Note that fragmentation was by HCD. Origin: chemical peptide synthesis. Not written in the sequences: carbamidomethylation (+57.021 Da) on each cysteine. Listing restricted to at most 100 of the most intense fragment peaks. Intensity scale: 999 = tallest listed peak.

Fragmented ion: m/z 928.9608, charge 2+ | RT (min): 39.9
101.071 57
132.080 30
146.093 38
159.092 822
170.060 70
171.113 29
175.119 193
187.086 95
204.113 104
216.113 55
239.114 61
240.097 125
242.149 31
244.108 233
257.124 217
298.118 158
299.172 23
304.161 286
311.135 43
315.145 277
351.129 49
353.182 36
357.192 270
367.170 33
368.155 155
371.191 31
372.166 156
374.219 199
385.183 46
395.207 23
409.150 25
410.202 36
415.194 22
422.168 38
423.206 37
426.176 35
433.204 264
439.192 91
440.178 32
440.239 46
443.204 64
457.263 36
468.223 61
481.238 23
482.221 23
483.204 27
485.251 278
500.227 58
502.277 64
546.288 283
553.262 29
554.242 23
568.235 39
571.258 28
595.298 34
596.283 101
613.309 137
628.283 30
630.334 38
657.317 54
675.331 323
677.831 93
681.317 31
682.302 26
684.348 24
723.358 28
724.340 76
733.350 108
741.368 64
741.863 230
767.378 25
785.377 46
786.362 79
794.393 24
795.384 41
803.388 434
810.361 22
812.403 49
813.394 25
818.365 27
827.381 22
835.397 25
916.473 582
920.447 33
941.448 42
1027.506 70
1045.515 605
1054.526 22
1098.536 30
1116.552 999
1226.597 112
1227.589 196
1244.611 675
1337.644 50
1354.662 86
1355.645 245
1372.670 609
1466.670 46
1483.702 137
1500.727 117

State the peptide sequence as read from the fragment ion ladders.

Charge 2+ and m/z 928.9608 put the neutral mass of the precursor at 1855.907 Da.

We read the y series from the C-terminus, starting from water plus a proton (19.018):
y1 175.119: +156.101 = R
y2 304.161: +129.042 = E
y3 433.204: +129.043 = E
y4 546.288: +113.084 = L/I
y5 675.331: +129.043 = E
y6 803.388: +128.057 = Q
y7 916.473: +113.085 = L/I
y8 1045.515: +129.042 = E
y9 1116.552: +71.037 = A
y10 1244.611: +128.059 = Q
y11 1372.670: +128.059 = Q
y12 1500.727: +128.057 = Q
Last y -> MH+ (whole peptide): 356.19 = a gap (residues unknown)

Series: b; read from: N-terminus; start: a proton (1.007):
b2 171.113: +170.106 = a gap that may be A + V, or G + L/I (this step gives no order)
b3 357.192: +186.079 = W
b4 485.251: +128.059 = Q
b5 613.309: +128.058 = Q
b6 741.368: +128.059 = Q
b7 812.403: +71.035 = A
b8 941.448: +129.045 = E
b9 1054.526: +113.078 = L/I

Result: [gap 170.106]WQQQAELQELEER, incomplete where a mass is shown. L is written for L/I.

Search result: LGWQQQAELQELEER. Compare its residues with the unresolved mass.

170.106 Da is LG, whose residues add up to 170.106.
Its calculated mass is 1855.906 Da, and the precursor gives 1855.907.

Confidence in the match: 99%
Explained peaks:
- y9, 1116.552
- immonium W, 159.092
- y10, 1244.611
- y11, 1372.670
- y8, 1045.515
- y7, 916.473
- y6, 803.388
- y5, 675.331
- y2, 304.161
- y4, 546.288
- b4, 485.251
- int WQ, 315.145
- b3, 357.192
- y3, 433.204
- y11-NH3, 1355.645
- int GW, 244.108
- y12-H2O²⁺, 741.863
- int QQ, 257.124
- y10-NH3, 1227.589
- y1, 175.119
- int GWQ, 372.166
- b5, 613.309
- y12-NH3, 1483.702
- y12, 1500.727
- y10-H2O, 1226.597
- b5-NH3, 596.283
- y11-H2O²⁺, 677.831
- y11-H2O, 1354.662
- y6-NH3, 786.362
- b6-NH3, 724.340
- y8-H2O, 1027.506
- b6, 741.368
- int WQQ, 443.204
- b4-NH3, 468.223
- int GWQQ, 500.227
- immonium Q, 101.071
- int GW-CO, 216.113
- y5-H2O, 657.317
- b7, 812.403
- int QQQ, 385.183
- y6-H2O, 785.377
- b8, 941.448
- b7-NH3, 795.384
- int ELQ-H2O, 353.182
- b5-H2O, 595.298
- prec-NH3²⁺, 920.447
- int ELQ, 371.191
- int LQ, 242.149
- y9-H2O, 1098.536
- b2, 171.113
- int WQQQ, 571.258
- b6-H2O, 723.358
- y13-NH3²⁺, 835.397
- b7-H2O, 794.393
- y3-H2O, 415.194
- b9, 1054.526